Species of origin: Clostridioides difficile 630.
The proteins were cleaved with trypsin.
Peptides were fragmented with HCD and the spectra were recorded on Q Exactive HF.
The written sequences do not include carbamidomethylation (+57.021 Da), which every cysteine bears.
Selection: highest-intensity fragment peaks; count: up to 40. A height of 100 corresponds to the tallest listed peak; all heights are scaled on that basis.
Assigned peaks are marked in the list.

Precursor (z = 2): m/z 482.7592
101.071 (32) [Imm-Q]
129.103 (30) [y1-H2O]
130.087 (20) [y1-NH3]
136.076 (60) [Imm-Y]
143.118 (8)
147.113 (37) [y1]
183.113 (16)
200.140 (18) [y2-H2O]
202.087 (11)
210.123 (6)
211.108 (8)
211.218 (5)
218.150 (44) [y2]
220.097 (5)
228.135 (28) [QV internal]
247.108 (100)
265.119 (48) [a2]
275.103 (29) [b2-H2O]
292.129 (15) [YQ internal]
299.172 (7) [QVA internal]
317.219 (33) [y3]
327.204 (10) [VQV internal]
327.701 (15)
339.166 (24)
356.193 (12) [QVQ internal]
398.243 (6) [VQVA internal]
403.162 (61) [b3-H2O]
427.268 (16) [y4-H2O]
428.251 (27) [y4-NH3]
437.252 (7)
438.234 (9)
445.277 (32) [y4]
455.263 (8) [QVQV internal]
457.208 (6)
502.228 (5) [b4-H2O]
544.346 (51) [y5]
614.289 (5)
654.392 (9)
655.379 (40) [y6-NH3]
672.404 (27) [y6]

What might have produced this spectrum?
EYQVQVAK
Match confidence: firm

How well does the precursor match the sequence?
m/z (calc) = 482.7585; error = +1.3 ppm.

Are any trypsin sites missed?
None present.

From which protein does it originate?
Serine hydroxymethyltransferase (glyA, Q183G0), residues 281 to 288.

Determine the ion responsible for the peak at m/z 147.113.
m/z 147.113 is assigned as y1, that is, the last residue (K), charge 1+.